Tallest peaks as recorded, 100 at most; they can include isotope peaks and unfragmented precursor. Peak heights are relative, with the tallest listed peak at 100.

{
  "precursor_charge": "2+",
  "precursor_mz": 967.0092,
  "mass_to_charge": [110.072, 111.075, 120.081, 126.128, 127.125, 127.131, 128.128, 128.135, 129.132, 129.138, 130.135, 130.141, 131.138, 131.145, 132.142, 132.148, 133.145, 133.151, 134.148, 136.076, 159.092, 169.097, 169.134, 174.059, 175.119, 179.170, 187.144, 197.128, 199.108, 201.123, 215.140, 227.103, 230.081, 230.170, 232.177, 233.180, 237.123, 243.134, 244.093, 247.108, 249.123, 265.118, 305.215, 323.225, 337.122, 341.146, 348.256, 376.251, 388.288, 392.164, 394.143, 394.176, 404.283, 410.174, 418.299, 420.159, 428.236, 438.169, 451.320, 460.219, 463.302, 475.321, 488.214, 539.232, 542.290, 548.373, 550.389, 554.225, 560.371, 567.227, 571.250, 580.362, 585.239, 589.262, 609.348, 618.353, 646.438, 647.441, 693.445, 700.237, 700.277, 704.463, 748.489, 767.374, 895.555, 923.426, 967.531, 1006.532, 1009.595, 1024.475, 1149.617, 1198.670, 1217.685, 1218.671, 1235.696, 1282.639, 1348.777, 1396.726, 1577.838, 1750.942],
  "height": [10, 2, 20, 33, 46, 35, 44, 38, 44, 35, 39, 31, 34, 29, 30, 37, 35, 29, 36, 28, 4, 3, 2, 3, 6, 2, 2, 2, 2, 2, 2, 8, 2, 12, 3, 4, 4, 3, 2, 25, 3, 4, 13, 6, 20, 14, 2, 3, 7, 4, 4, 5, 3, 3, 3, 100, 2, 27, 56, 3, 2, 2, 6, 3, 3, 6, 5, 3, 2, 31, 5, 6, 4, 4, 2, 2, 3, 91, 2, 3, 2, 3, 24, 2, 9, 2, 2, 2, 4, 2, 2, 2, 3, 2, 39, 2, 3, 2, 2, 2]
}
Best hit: [Acetyl]-MYTFLPENFTPVK[TMTpro]
Reliability: 0.99
Lower-ranked matches: none
Mods: acetylation on the N-terminus and a TMTpro tag on K13 | Intensity explained: 88% | Observed mass: 1932.004 Da | Stretches of unproven order: P6-E7
Marked peaks: 420.159 b3-H2O, 647.441 y3, 451.320 y1, 127.125 reporter ion, 128.128 reporter ion, 129.132 reporter ion, 1235.696 y8, 130.135 reporter ion, 128.135 reporter ion, 132.148 reporter ion, 134.148 reporter ion, 133.145 reporter ion, 129.138 reporter ion, 127.131 reporter ion, 131.138 reporter ion, 126.128 reporter ion, 567.227 b4-H2O, 130.141 reporter ion, 132.142 reporter ion, 133.151 reporter ion, 131.145 reporter ion, 136.076 imm. Y, 438.169 b3, 247.108 internal-YT-H2O, 748.489 y4, 337.122 b2, 120.081 imm. F, 341.146 internal-PEN, 305.215 tag ion, 895.555 y5, 227.103 internal-PE, 488.214 internal-PENF, 550.389 y2, 265.118 internal-YT, 237.123 internal-YT-CO, 589.262 internal-PENFT, 1009.595 y6, 585.239 b4, 460.219 internal-NFTP, 249.123 internal-TF, 410.174 a3, 1348.777 y9, 174.059 b1, 1217.685 y8-H2O, 244.093 internal-EN, 609.348 y8-H2O++, 197.128 internal-PV, 169.134 internal-PV-CO, 1218.671 y8-NH3, 618.353 y8++, 199.108 internal-TP

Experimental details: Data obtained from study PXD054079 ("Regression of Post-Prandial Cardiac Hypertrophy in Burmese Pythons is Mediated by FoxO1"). Derived from Python bivittatus. Recorded for this sample: material: heart ventricle tissue; mixed: pooled feeding timepoints (TMT multiplex). Proteolytic enzyme: trypsin. Source instrument: Q Exactive HF-X. Fragments with a clear isotope pattern were recalculated as singly charged ions.